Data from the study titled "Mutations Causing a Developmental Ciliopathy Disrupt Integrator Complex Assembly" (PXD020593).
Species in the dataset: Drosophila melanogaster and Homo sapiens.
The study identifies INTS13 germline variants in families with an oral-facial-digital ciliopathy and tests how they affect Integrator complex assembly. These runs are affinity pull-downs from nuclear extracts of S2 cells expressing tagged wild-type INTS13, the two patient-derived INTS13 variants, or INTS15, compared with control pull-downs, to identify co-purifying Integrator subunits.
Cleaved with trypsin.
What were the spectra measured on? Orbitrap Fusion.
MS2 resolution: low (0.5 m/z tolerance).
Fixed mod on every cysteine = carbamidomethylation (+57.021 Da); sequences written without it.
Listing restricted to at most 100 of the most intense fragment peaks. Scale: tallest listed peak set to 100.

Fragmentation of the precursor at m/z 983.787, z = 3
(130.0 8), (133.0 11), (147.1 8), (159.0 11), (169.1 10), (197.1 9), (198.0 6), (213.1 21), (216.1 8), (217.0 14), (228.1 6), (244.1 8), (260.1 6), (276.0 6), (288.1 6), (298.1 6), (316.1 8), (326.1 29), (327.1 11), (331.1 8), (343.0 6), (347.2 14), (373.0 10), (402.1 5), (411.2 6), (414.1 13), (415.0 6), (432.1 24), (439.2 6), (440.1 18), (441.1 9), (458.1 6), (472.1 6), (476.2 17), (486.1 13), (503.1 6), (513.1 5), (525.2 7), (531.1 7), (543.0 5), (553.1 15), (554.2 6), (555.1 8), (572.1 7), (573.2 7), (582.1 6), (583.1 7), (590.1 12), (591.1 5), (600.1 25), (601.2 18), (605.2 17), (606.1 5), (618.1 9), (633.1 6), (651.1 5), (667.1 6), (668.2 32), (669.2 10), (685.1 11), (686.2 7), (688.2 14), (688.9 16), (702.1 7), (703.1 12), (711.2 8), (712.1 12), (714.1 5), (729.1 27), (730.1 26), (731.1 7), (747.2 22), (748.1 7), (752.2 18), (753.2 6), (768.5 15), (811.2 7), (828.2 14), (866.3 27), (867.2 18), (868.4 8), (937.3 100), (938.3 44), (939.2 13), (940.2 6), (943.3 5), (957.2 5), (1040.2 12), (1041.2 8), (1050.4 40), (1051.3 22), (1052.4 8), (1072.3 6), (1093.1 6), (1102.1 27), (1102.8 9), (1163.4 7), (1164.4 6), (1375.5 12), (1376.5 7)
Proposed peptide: SENTWEPVENLDCPDLIANFEESLK [0.99]
Mods: only the fixed ones; Elemental formula: C128H193N31O47S; Calculated monoisotopic mass: 2948.3386 Da; Bonds covered: 18 of 24; From protein: GM01918p (HP1b, Q95SE0); Position in protein: 31-55; Species: Drosophila melanogaster
Fragment ions:
937.3: y8
938.3: y8 13C
1050.4: y9
729.1: b6-H2O
866.3: y7
1102.1: y19(2+)
600.1: b5-H2O
432.1: b4
1051.3: y9 13C
747.2: b6
867.2: y7 13C
752.2: y6
605.2: y5
476.2: y4
768.5: y13(2+)
347.2: y3
217.0: b2
688.2: y12(2+)
414.1: b4-H2O
1375.5: y12
590.1: a5
159.0: imm(W)
618.1: b5
147.1: y1
331.1: b3
748.1: b6 13C
1376.5: y12 13C
260.1: y2
753.2: y6 13C
1072.3: b9
458.1: y4-H2O
606.1: y5 13C
943.3: b8